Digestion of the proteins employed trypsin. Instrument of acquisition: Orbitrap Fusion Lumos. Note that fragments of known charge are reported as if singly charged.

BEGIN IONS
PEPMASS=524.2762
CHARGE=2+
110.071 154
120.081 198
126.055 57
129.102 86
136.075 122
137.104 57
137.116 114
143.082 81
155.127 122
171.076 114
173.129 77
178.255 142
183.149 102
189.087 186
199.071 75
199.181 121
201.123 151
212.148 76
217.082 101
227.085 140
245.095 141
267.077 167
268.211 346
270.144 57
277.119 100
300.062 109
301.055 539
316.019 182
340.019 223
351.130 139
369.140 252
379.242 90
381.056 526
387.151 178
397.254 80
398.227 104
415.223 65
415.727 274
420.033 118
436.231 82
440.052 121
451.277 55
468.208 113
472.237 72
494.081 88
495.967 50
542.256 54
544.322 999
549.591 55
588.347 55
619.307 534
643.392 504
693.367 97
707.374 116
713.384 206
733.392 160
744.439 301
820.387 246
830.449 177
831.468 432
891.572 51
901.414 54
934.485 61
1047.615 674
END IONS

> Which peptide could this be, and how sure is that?
ESSTVFELK[+8.0142] 99%

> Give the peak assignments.
F immonium (120.081), y1-H2O (137.116), y1 (155.127), a2 (189.087), b2-H2O (199.071), b2 (217.082), y2 (268.211), y3-H2O (379.242), b4-H2O (387.151), y3 (397.254), y4 (544.322), y5 (643.392), y6 (744.439), y7 (831.468)